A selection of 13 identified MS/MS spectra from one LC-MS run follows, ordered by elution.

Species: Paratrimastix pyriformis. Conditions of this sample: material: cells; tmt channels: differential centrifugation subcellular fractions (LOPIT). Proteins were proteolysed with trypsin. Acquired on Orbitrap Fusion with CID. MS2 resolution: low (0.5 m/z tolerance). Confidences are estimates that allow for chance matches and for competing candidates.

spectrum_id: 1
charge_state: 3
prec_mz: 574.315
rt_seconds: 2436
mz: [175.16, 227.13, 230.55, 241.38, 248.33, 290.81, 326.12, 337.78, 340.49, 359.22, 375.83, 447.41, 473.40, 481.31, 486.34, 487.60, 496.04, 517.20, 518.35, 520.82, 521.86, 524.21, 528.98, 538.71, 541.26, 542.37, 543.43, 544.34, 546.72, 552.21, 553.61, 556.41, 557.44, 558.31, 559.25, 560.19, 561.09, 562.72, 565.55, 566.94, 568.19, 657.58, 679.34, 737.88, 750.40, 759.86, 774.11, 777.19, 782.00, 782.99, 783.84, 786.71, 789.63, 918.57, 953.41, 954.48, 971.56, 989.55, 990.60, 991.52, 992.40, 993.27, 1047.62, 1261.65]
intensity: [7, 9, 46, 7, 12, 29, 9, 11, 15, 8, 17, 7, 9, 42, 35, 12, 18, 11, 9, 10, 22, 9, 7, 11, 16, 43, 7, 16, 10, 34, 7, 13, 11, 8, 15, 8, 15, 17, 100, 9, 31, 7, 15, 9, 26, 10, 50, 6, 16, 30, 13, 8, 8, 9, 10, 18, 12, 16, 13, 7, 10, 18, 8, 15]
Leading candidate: (+229.16)-GGHVVAPAEVDRER
Probability: 99%
Peak annotations: 774.11 b13²⁺ | 230.55 y3²⁺ | 481.31 b3 | 486.34 y8²⁺ | 568.19 p-H2O³⁺ | 290.81 b4²⁺ | 750.40 b6 | 521.86 y9²⁺ | 375.83 b6²⁺ | 679.34 b5 | 340.49 b5²⁺ | 1261.65 b11 | 971.56 y8 | 337.78 y5²⁺ | 524.21 b9²⁺ | 326.12 b2-H2O | 918.57 b8 | 1047.62 b9 | 241.38 b3²⁺ | 175.16 y1

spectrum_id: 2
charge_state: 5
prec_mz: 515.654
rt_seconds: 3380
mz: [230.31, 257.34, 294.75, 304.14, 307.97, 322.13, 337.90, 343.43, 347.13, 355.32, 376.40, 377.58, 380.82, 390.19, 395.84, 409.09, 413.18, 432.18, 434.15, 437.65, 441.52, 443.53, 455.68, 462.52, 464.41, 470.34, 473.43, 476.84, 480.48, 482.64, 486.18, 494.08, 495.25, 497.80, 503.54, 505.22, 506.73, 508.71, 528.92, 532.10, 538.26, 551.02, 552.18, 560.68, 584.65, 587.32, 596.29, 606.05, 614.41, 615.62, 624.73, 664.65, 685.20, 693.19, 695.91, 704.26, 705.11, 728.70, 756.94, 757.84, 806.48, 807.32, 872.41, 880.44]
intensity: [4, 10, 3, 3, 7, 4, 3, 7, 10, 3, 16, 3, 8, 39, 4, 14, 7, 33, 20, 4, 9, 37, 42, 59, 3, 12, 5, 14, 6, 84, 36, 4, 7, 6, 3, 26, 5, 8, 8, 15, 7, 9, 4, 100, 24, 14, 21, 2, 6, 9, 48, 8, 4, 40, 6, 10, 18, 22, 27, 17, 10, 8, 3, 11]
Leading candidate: (+229.16)-REC(+57.02)PHEEC(+57.02)GAGVFMATHK(+229.16)
Probability: 99%
Peak annotations: 462.52 b9³⁺ | 624.73 y10²⁺ | 455.68 b5²⁺ | 693.19 b9²⁺ | 486.18 b10³⁺ | 756.94 b11²⁺ | 505.22 b11³⁺ | 584.65 b7²⁺ | 728.70 b10²⁺ | 376.40 y1 | 532.10 y7²⁺ or b12-H2O³⁺ | 806.48 b12²⁺ | 704.26 y11²⁺ | 257.34 y2²⁺ | 664.65 b8²⁺ | 614.41 y3 | 377.58 y1 isotope

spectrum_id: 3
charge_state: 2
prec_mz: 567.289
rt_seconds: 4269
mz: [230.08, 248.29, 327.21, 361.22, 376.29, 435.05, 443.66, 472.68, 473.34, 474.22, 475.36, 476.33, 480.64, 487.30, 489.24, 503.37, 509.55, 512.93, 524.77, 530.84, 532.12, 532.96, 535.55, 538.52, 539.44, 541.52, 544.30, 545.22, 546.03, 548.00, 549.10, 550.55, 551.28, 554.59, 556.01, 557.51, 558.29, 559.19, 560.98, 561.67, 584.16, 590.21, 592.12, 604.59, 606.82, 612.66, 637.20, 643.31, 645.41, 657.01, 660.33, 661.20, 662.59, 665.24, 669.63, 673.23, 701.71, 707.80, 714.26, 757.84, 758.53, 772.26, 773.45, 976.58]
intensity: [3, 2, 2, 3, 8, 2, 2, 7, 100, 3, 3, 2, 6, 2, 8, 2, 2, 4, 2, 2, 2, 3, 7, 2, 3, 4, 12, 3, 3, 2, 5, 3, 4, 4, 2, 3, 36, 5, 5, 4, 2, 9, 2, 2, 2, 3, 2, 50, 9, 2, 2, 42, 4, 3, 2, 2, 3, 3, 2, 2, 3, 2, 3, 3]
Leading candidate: (+42.01)-MEGETAPK(+229.16)
Probability: 90%
Peak annotations: 473.34 y2 | 643.31 b6-H2O | 661.20 b6 | 558.29 p-H2O²⁺ | 544.30 y3 | 645.41 y4 | 590.21 b5 | 376.29 y1 | 489.24 b4 | 545.22 y3 isotope | 474.22 y2 isotope

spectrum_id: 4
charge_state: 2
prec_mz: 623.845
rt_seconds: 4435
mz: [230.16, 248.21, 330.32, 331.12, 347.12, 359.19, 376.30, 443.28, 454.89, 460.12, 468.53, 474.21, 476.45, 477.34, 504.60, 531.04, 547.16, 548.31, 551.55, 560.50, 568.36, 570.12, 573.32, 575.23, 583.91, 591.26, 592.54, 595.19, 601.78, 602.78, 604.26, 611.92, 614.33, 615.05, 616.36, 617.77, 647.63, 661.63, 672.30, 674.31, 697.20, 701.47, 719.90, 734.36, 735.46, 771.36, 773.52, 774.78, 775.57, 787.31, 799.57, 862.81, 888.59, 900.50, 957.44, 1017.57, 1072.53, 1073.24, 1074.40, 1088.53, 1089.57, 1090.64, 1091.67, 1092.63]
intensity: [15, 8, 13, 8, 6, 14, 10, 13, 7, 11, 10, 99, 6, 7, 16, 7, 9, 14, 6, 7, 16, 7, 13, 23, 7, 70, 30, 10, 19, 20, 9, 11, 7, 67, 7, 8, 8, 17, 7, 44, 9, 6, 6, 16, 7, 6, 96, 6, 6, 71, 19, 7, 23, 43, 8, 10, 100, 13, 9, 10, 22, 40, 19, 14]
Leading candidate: (+229.16)-EDTVIIGDR
Probability: 99%
Peak annotations: 1072.53 b8 | 474.21 b2 | 773.52 y7 | 787.31 b5 | 615.05 p-H2O²⁺ | 674.31 b4 | 900.50 b6 | 575.23 b3 | 888.59 y8 | 359.19 b1 | 573.32 y5 | 460.12 y4 | 957.44 b7 | 672.30 y6 | 347.12 y3

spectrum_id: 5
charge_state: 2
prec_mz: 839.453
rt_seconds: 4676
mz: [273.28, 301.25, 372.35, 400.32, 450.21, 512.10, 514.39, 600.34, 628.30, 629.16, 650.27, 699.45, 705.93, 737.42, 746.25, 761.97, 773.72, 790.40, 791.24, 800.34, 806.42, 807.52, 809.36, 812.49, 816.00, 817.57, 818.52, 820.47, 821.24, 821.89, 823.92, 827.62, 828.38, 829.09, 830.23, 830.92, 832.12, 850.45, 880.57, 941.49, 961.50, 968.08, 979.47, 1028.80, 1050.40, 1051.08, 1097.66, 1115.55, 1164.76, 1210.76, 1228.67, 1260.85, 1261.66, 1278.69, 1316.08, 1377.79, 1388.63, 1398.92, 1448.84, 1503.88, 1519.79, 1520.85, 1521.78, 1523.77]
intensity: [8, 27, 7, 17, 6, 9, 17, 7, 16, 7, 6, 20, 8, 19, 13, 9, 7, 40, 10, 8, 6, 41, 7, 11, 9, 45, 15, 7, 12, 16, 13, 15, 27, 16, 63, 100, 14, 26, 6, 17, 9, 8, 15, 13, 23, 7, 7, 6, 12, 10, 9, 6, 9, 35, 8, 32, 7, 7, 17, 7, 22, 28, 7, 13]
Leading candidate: (+229.16)-AVNNAELSSLSTSR
Probability: 99%
Peak annotations: 830.92 p-H2O²⁺ | 1278.69 y12 | 1377.79 y13 | 301.25 b1 | 828.38 b6 | 850.45 y8 | 1050.40 y10 | 699.45 b5 | 737.42 y7 | 941.49 b7 | 400.32 b2 | 514.39 b3 | 628.30 b4 | 979.47 y9 | 1028.80 b8 | 1164.76 y11 | 1210.76 b10-H2O | 1228.67 b10 | 1261.66 y12-NH3 | 961.50 y9-H2O | 800.34 a6 | 273.28 a1 | 629.16 b4 isotope | 600.34 a4 | 1503.88 b13 | 1398.92 b12-H2O | 372.35 a2 | 1097.66 b9-H2O | 1115.55 b9 | 450.21 y4 | 650.27 y6 | 1260.85 y12-H2O

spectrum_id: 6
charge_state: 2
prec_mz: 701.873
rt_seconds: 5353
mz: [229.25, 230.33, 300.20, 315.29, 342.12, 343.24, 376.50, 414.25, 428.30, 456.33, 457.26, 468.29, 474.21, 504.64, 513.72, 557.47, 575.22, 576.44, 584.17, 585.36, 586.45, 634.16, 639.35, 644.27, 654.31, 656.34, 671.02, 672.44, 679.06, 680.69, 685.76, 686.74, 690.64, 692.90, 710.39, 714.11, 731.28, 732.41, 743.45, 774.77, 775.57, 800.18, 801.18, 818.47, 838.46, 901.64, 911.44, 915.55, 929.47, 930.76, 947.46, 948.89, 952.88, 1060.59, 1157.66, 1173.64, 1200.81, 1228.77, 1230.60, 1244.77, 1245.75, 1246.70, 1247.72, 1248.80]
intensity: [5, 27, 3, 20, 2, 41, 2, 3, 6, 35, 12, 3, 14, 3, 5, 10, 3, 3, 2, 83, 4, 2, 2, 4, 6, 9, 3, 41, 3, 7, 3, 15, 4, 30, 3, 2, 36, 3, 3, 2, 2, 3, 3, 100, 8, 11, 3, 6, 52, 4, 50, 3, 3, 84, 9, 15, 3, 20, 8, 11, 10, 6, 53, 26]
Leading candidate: (+229.16)-LLESPC(+57.02)PMAR
Probability: 99%
Peak annotations: 818.47 y7 | 1060.59 y9 | 585.36 b3 | 929.47 b6 | 947.46 y8 | 672.44 b4 | 343.24 b1 | 731.28 y6 | 456.33 b2 | 692.90 p-H2O²⁺ | 1228.77 b9 | 315.29 a1 | 474.21 y4 | 557.47 a3 | 1157.66 b8 | 428.30 a2 | 586.45 b3 isotope | 911.44 b6-H2O | 732.41 y6 isotope

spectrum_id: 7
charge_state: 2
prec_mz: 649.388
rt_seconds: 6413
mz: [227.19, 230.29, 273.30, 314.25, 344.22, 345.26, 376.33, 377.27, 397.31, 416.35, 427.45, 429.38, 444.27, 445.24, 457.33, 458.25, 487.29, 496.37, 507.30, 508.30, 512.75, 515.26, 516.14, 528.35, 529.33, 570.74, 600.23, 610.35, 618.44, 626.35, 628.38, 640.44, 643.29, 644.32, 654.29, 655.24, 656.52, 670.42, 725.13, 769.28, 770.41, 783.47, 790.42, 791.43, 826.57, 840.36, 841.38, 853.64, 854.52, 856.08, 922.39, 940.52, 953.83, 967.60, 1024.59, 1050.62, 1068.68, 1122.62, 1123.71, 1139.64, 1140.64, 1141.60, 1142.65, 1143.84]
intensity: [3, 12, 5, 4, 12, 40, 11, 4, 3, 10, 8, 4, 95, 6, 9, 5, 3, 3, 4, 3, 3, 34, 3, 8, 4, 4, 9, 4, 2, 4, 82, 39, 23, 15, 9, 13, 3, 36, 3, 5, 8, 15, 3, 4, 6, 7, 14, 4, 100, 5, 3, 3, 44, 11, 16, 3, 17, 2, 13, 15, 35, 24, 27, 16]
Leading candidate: (+229.16)-DVALPELGVR
Probability: 99%
Peak annotations: 854.52 y8 | 444.27 y4 or b2 | 628.38 b4 | 953.83 y9 | 345.26 b1 | 640.44 p-H2O²⁺ | 670.42 y6 | 515.26 b3 | 1024.59 b8 | 783.47 y7 | 1123.71 b9 | 967.60 b7 | 416.35 a2 | 826.57 a6 | 314.25 y3-NH3 | 610.35 b4-H2O | 487.29 a3 | 516.14 b3 isotope

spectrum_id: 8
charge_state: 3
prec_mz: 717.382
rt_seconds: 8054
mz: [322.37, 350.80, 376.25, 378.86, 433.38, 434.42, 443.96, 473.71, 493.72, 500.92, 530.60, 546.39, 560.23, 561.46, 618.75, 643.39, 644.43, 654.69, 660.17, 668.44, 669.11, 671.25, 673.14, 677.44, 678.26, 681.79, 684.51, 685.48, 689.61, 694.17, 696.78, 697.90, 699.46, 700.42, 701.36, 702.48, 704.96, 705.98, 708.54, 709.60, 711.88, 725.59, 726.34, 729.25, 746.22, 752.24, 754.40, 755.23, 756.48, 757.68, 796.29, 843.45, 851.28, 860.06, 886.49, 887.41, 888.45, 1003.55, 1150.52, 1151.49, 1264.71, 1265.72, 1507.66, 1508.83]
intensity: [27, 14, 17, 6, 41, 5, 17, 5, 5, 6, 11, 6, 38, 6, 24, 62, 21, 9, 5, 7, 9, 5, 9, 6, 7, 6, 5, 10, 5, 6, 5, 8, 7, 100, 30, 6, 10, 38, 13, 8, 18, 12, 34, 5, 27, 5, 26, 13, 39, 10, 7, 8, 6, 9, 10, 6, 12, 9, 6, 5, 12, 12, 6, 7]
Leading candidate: (+229.16)-AAGMPVSC(+57.02)FNWGPLGK(+229.16)
Probability: 99%
Peak annotations: 700.42 y5 | 643.39 y4 | 433.38 y2 | 756.48 b6 | 560.23 b4 | 726.34 b11²⁺ | 701.36 y5 isotope | 322.37 y4²⁺ | 754.40 b12²⁺ | 644.43 y4 isotope | 443.96 y6²⁺ | 376.25 y1 | 350.80 y5²⁺ | 1264.71 b10 | 1265.72 b10 isotope | 886.49 y6 | 654.69 y9²⁺ | 1003.55 b8 | 697.90 y10²⁺ | 843.45 b7 | 546.39 y3 | 1150.52 b9 | 887.41 y6 isotope | 1507.66 b12 | 500.92 y7²⁺ | 1151.49 b9 isotope | 434.42 y2 isotope

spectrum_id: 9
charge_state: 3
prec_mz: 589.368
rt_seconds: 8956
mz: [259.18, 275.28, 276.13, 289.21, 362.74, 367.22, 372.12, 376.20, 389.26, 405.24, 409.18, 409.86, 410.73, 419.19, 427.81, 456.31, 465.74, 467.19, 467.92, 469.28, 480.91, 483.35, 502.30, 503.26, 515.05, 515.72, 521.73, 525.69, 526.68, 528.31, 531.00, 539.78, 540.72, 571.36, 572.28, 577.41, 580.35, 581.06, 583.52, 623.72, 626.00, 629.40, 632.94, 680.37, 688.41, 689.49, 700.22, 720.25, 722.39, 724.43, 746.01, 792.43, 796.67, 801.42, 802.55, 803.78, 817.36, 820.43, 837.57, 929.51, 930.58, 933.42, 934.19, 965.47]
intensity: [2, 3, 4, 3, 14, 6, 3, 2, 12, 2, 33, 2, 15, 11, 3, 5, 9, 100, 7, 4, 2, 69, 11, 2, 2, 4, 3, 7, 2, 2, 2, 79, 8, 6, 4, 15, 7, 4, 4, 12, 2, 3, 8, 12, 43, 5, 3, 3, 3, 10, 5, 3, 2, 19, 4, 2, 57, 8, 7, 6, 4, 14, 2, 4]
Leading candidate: (+229.16)-HPLFLQLVSIITR
Probability: 99%
Peak annotations: 539.78 b7²⁺ | 483.35 b6²⁺ | 688.41 y6 | 801.42 y7 | 577.41 b3 | 362.74 b4²⁺ | 680.37 b10-H2O²⁺ | 389.26 y3 | 419.19 b5²⁺ | 502.30 y4 | 724.43 b4 | 465.74 y8²⁺ | 632.94 b9²⁺ | 837.57 b5 | 929.51 y8 | 367.22 b1 | 571.36 y5-H2O | 746.01 b11²⁺ | 930.58 y8 isotope | 276.13 y2 | 802.55 y7 isotope | 259.18 y2-NH3 | 503.26 y4 isotope | 796.67 b12²⁺

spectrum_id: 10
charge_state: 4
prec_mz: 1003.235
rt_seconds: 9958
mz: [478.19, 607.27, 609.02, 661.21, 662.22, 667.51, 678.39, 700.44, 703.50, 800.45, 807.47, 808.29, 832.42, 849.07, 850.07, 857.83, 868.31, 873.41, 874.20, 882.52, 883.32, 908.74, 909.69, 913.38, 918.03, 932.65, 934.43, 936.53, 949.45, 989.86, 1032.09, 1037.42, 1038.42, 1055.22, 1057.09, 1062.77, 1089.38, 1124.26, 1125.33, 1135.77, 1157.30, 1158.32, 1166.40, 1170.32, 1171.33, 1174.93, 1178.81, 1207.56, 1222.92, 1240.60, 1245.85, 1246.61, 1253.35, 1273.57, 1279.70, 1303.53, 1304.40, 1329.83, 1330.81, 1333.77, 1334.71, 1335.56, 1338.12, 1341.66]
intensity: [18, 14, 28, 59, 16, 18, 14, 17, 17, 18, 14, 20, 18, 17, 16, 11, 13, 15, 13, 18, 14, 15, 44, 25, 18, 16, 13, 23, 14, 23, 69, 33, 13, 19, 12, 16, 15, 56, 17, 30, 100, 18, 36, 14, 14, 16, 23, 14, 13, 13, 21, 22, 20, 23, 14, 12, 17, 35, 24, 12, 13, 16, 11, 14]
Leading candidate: (+229.16)-LVETQLSSM(+15.99)VAEETAQVDYYTAQGLTEEAEMATR
Probability: 90%
Peak annotations: 661.21 y6-NH3 | 1124.26 y20²⁺ | 1037.42 y9 | 913.38 b6 | 936.53 y8 | 800.45 b5 | 478.19 y4 | 1335.56 y12 | 662.22 y6-NH3 isotope | 1207.56 y11 | 807.47 y7 | 607.27 y5 | 678.39 y6 | 1038.42 y9 isotope | 1303.53 y23²⁺ | 1333.77 b10 | 1338.12 b22²⁺

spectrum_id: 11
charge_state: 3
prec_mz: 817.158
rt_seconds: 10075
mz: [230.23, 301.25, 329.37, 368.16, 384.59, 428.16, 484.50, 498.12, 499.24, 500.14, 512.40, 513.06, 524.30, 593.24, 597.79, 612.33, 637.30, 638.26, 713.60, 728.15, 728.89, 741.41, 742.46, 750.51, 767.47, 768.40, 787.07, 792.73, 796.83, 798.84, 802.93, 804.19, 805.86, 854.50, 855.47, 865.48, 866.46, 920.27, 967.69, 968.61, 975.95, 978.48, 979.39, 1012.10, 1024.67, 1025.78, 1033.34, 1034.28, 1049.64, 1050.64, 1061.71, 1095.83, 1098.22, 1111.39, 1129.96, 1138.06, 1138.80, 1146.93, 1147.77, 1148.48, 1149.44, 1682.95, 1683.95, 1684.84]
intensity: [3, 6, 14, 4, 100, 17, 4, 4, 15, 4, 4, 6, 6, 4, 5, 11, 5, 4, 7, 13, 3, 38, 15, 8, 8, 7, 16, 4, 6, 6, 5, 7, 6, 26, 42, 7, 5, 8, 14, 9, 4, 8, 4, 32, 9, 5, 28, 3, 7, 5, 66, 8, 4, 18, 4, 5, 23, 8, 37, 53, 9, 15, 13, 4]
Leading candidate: (+229.16)-VVALELLGAC(+57.02)QALDILRPLR
Probability: 99%
Peak annotations: 384.59 y6²⁺ | 855.47 y15²⁺ | 741.41 b5 | 1033.34 b17²⁺ | 854.50 b6 | 428.16 b2 | 1682.95 b14 | 742.46 b5 isotope | 499.24 b3 | 967.69 b7 | 329.37 b1 | 728.15 b12²⁺ | 1683.95 b14 isotope | 612.33 b4 | 1024.67 b8 | 968.61 b7 isotope | 1095.83 b9 | 767.47 y6 | 978.48 y8-NH3 | 750.51 y6-NH3 | 713.60 y12²⁺ | 865.48 y7-NH3 | 1049.64 y9-NH3 | 524.30 y4-NH3 | 301.25 a1 | 1025.78 b8 isotope | 866.46 y7-NH3 isotope | 1138.06 b19²⁺ | 597.79 y10²⁺ | 1050.64 y9-NH3 isotope | 637.30 y5-NH3 | 975.95 y17²⁺ | 500.14 b3 isotope | 979.39 y8-NH3 isotope | 368.16 y3-NH3

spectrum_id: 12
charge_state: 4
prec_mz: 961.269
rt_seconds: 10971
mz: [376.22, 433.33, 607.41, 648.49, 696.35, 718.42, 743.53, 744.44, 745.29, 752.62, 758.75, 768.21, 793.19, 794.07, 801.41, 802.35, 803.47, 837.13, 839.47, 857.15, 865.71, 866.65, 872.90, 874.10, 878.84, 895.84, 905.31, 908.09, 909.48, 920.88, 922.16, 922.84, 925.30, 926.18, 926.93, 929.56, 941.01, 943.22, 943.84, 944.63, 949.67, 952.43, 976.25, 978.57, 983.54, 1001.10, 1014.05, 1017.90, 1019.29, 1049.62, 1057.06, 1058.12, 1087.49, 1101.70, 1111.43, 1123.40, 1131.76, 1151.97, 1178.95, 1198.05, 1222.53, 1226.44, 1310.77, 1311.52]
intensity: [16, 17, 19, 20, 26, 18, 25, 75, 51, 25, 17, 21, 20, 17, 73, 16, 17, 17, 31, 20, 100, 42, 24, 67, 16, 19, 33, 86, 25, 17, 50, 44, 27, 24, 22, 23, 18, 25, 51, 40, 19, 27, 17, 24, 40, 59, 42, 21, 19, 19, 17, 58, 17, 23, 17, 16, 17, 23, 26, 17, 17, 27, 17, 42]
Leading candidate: (+229.16)-LIAM(+15.99)DDGTC(+57.02)PALQLAALLELPDFAK(+229.16)DPEALR
Probability: 90%
Peak annotations: 865.71 y13²⁺ | 744.44 y11²⁺ | 943.84 b16²⁺ | 922.16 y14²⁺ | 1014.05 y16²⁺ | 978.57 y15²⁺ | 1049.62 y17²⁺ | 1310.77 y22²⁺ | 1057.06 b18²⁺ or y27³⁺ | 1222.53 b9

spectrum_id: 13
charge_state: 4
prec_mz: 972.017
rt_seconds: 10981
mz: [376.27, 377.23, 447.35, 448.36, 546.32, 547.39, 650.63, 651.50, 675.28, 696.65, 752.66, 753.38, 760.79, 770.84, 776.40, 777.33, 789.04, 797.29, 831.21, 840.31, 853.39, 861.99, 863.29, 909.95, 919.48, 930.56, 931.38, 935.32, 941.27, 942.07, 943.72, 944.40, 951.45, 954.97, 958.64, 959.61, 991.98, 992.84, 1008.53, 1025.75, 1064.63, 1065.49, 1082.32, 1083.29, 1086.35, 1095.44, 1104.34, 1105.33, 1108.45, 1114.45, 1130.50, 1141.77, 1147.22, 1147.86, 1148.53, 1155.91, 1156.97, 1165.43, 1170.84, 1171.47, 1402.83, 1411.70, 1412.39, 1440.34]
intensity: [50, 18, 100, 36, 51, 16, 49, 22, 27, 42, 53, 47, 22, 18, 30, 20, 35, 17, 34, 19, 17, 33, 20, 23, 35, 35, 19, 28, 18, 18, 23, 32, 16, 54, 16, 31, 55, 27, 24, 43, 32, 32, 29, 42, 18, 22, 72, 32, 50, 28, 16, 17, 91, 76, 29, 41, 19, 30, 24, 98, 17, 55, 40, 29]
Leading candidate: (+229.16)-ITPIYLTSC(+57.02)LLSSGTYYFGLQNVGGSSTEVAK(+229.16)
Probability: 90%
Peak annotations: 447.35 y2 | 1147.86 y20²⁺ | 1104.34 y19²⁺ | 1411.70 b23²⁺ | 546.32 y3 | 376.27 y1 | 1155.91 b18²⁺ | 448.36 y2 isotope | 930.56 b6 | 861.99 y15²⁺ | 1064.63 y9 | 776.40 y5 | 1082.32 b17²⁺ | 675.28 y4 | 943.72 y16²⁺ | 863.29 y6 | 931.38 b6 isotope | 377.23 y1 isotope | 547.39 y3 isotope